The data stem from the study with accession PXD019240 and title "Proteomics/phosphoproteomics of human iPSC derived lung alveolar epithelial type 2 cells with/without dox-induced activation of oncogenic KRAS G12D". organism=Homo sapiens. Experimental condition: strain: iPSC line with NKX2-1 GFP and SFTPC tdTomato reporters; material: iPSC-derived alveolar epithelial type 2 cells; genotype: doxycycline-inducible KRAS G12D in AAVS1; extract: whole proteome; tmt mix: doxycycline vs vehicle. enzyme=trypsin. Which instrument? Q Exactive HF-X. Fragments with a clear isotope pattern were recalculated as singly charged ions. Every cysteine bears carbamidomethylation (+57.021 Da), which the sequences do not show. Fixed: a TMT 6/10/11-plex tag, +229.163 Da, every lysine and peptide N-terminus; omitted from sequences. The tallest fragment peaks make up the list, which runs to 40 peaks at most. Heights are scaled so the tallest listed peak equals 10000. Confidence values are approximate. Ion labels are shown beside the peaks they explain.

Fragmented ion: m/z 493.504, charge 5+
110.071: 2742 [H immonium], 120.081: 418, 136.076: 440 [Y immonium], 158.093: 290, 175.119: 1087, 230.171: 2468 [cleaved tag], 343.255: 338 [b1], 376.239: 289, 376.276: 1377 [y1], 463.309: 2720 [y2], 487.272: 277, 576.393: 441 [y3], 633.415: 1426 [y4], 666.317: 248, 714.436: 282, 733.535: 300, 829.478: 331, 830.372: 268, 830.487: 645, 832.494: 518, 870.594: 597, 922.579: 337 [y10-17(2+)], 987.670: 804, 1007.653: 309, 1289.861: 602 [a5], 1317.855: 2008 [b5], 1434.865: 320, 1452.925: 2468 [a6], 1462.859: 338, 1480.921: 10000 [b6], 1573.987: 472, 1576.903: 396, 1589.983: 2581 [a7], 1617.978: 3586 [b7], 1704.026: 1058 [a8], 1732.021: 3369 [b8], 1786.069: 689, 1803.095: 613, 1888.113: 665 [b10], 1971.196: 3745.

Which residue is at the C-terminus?
Lysine, i.e. K.

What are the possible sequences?
IMEKKYHNVGLSK
How sure: 99%
Other possibilities: none

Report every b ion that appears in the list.
b1, b5, b6, b7, b8 and b10.

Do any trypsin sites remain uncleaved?
2, namely after K4 and K5.